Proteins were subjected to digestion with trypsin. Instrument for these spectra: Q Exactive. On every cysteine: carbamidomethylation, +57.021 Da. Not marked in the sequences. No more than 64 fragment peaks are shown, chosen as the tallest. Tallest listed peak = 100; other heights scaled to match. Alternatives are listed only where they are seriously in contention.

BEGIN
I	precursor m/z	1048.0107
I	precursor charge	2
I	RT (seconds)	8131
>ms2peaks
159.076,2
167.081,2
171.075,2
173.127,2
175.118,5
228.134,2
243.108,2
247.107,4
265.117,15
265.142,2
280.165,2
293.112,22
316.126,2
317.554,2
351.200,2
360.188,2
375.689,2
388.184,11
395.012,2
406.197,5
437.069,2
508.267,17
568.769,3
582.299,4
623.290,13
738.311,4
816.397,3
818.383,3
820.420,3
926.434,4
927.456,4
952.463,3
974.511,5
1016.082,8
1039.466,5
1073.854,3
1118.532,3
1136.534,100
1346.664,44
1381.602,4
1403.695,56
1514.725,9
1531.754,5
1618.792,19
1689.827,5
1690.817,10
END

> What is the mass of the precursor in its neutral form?
With 1.00728 as the proton mass, (m/z − 1.00728) × 2 = 2094.007 Da.

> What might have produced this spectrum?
{"EYIASQGPIPSTIDDFWR": 0.99}

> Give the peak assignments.
159.08 → internal-AS
175.12 → y1+
265.12 → a2+
293.11 → b2+
388.18 → b3-H2O+
406.20 → b3+
508.27 → y3+
568.77 → y9++
623.29 → y4+
738.31 → y5+
952.46 → y7+
1039.47 → y8+
1118.53 → y9-H2O+
1136.53 → y9+
1346.66 → y11+
1403.70 → y12+
1514.73 → y13-NH3+
1531.75 → y13+
1618.79 → y14+
1689.83 → y15+
1690.82 → y15+ M+1

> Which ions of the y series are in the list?
y1, y3, y4, y5, y7, y8, y9, y11, y12, y13, y14 and y15.

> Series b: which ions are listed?
b2 and b3.

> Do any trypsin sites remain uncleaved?
Zero.

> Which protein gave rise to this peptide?
PTPRB (MEDL_15261, A0A8S3R0S1), residues 675 to 692; number of other genes with the same peptide: 1.